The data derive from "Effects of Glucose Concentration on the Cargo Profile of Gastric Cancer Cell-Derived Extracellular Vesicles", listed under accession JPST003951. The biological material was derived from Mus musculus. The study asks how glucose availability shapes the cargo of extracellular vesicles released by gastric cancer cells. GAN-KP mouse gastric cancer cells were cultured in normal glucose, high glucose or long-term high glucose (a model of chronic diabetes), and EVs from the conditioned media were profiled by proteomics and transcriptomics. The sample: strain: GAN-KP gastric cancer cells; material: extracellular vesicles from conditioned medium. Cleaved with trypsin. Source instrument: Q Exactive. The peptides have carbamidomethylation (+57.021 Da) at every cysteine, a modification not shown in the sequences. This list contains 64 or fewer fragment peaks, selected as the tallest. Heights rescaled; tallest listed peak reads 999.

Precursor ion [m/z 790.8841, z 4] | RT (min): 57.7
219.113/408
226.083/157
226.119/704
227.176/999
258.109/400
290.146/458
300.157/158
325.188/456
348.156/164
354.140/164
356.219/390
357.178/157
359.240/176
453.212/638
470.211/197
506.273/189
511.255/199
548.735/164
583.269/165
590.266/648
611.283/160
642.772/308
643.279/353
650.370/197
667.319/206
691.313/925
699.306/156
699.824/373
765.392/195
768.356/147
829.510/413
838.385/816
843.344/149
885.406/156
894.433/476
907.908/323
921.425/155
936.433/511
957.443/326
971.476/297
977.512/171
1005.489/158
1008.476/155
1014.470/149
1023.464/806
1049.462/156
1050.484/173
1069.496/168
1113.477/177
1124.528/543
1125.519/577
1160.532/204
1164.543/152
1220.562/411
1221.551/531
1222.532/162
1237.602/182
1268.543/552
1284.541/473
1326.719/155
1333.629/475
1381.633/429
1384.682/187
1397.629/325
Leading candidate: LLEMNLM(ox)HAPQVADAILGNQM(ox)FTHYDR
Match probability: 0.65
Close rivals: LLEM(ox)NLMHAPQVADAILGNQM(ox)FTHYDR, probability 0.25
Localization is not certain.
Precursor neutral mass: 3159.507 Da
Labelled peaks under the best match:
290.146	y2 +DR
453.212	y3 +Y
590.266	y4 +H
691.313	y5 +T
838.385	y6 +F
1113.477	y8 +QM(ox)
1284.541	y10 +GN
642.772	y10^2+
1397.629	y11 +L
699.306	y11^2+
227.176	b2 +LL
356.219	b3 +E
921.425	y7-CH4SO
548.735	y8-NH3^2+
1333.629	y11-CH4SO
667.319	y11-CH4SO^2+
258.109	int(ADA)
300.157	int(DAI)
325.188	int(PQV)
357.178	int(VADA)
643.279	y10^2+ 13C